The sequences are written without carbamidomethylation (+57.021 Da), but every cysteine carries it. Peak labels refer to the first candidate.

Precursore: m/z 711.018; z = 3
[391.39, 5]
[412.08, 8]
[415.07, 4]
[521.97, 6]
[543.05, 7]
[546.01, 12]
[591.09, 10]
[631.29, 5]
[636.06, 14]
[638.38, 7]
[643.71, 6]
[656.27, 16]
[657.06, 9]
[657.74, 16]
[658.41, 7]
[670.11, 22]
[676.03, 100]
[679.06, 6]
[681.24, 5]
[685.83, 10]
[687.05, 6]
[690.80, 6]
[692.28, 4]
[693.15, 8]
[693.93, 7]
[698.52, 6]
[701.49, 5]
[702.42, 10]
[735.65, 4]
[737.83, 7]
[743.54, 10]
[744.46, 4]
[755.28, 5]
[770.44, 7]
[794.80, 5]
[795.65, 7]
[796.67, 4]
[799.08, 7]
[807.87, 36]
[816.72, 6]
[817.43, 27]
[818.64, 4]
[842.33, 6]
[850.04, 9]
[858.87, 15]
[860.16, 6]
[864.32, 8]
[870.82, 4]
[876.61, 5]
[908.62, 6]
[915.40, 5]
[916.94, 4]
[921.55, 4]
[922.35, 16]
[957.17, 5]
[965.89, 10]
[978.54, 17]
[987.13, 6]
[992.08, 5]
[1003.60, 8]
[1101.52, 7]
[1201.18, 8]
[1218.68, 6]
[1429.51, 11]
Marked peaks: b4 (415.07); b13^2 (657.74); y12^2 (681.24); y6 (702.42); y13^2 (737.83); b8 (770.44); y14^2 (794.80); y7 (817.43); y16-H2O^2 (850.04); y16^2 (858.87); y17^2 (908.62); y18^2 (965.89); y10 (1101.52); b14 (1429.51)
ID: SLDVGANLFIGNLDPDVDEK [confident, 99%]
Calculated mass: 2130.0481 Da | Matched intensity: 22% | Precursor neutral mass: 2130.032 Da

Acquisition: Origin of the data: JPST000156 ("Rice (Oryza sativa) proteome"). Sample: Oryza sativa. Sample conditions: material: undifferentiated cultured cells; extract: tryptic digest; fraction: IEF fraction 1. For digestion, trypsin was used. Data acquired on LTQ Orbitrap. The fragment scans are low resolution (about ±0.5 m/z).